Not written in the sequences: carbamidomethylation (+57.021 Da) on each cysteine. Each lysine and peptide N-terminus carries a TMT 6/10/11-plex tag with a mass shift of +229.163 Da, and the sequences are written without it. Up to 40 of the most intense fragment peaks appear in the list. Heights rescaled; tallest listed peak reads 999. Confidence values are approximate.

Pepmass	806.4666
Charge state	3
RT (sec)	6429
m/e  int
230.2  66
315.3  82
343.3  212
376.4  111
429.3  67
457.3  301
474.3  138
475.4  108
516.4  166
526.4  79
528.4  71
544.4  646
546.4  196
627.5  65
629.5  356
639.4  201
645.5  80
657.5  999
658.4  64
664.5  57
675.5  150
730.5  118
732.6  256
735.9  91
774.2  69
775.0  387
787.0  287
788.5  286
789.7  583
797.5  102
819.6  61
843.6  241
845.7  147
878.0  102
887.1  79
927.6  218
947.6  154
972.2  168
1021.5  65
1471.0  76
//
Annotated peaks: y1 376.4 | y2 475.4 | y3 546.4 | y4 645.5 | y5 732.6 | y6 845.7 | y12 1471.0 | y12++ 735.9 | b2 429.3 | b6 819.6 | b7 947.6 | b7++ 474.3 | b12++ 730.5 | b13++ 787.0 | b14++ 843.6 | b15++ 887.1 | b17++ 972.2 | b18++ 1021.5 | y2-H2O 457.3 | y4-H2O 627.5 | b15-H2O++ 878.0 | b16-H2O++ 927.6
Rank 1: AQVPGHQPEATNLISVAVK 99%
PTMs: only the fixed ones
Molecular formula: C102[13C]8H183N27[15N]2O31
Calculated mass: 2416.3844 Da
Share of listed intensity explained: 41%
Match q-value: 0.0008
Source protein: Uncharacterized aarF domain-containing protein kinase 2 (ADCK2, Q7Z695)
Organism: Homo sapiens
Order taken from the database: A1-Q2, V3-H6, P8-N12

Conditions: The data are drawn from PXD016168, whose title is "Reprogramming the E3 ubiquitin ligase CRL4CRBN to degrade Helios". This one is from Homo sapiens. Conditions of this sample: run type: fraction series; strain: Jurkat; material: cells; health: T-cell acute lymphoblastic leukemia cell line; time: 4 hours; tmt channels: vehicle (DMSO) x3, ALV1 1 µM, ALV2 1 µM; fraction: 11. The digestion used trypsin. MS instrument: Orbitrap Fusion Lumos | fragmentation: CID. Fragments were measured at unit resolution, so match them within 0.5 m/z.